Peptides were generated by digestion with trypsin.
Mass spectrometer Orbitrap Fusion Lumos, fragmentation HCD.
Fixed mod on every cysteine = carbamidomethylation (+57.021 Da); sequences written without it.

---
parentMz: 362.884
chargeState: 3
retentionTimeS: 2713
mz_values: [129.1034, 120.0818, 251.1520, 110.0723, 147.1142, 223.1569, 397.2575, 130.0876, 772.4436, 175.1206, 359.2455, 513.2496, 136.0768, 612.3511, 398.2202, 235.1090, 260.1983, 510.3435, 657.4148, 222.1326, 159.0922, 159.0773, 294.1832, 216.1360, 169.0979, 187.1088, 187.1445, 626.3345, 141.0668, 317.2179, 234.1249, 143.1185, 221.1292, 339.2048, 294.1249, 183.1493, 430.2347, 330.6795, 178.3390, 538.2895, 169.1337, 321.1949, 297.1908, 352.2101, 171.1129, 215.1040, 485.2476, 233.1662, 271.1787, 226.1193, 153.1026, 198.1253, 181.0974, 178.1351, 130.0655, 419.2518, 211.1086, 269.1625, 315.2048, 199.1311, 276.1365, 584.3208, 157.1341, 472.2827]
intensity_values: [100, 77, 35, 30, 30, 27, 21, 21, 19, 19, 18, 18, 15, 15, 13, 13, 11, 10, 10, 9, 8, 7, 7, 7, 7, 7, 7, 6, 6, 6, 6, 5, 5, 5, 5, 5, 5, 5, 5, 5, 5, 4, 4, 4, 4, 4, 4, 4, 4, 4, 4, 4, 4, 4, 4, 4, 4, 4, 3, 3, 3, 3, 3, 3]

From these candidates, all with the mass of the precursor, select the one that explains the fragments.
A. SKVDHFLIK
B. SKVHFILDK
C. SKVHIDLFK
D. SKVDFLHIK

Option D. Ion matches (b and y): 8 for A, 4 for B, 5 for C and 10 for D.

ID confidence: very strong
Matched peaks:
ion	m/z
H immonium	110.07
F immonium	120.08
y_1-H2O	129.10
y_1-NH3	130.09
y_1	147.11
b_2-H2O	198.13
y_3²⁺	199.13
b_2	216.14
y_2	260.20
b_3-H2O	297.19
b_3	315.20
y_3	397.26
int FLH	398.22
b_4	430.23
y_4	510.34
int DFLH	513.25
y_5	657.41
y_6	772.44